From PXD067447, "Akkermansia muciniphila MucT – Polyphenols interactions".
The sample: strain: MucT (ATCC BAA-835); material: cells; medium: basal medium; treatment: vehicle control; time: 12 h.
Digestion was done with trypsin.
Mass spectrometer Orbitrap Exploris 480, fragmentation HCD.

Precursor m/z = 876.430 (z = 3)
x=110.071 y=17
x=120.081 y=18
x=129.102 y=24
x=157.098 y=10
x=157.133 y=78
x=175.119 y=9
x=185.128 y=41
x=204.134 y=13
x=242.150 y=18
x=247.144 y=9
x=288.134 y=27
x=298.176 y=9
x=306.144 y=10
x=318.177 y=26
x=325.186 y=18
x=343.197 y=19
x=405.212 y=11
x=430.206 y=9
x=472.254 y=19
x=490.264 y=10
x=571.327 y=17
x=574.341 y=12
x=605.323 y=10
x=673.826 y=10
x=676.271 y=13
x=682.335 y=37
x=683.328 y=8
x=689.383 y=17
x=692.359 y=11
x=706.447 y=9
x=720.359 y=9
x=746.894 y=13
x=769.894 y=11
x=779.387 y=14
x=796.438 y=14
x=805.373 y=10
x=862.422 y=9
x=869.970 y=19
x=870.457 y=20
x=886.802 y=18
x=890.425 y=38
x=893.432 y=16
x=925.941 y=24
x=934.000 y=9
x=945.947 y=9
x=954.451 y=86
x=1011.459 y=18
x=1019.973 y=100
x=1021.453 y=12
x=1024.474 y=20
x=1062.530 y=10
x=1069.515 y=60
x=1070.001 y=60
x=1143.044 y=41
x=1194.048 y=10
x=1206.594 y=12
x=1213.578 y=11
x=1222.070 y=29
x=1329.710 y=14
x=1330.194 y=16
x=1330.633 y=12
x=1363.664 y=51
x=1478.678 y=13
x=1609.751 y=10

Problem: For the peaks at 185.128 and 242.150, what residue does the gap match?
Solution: The gap equals 57.022 and corresponds to glycine (G), which has a residue mass of 57.021.

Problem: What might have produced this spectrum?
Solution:
1. ALGTFVMGAGLMDPNKMNSSSSLNGK - very high

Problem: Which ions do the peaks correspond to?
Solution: imm F 120.081, y1-18 129.102, a2 157.133, b2 185.128, y2 204.134, b3 242.150, int. FV 247.144, int. GTF-18 288.134, int. GTF 306.144, y3 318.177, b4-18 325.186, b4 343.197, int. GTFV 405.212, b5-18 472.254, b5 490.264, b6-18 571.327, y6 605.323, y13-17^2+ 673.826, y13^2+ 682.335, y7 692.359, y8 779.387, y15^2+ 805.373, y17^2+ 890.425, y9 893.432, y18^2+ 925.941, y19-17^2+ 945.947, y19^2+ 954.451, y20-17^2+ 1011.459, y20^2+ 1019.973, y10 1024.474, y21^2+ 1069.515, y22^2+ 1143.044, y24-17^2+ 1213.578, y24^2+ 1222.070, y13 1363.664, y14 1478.678, y15 1609.751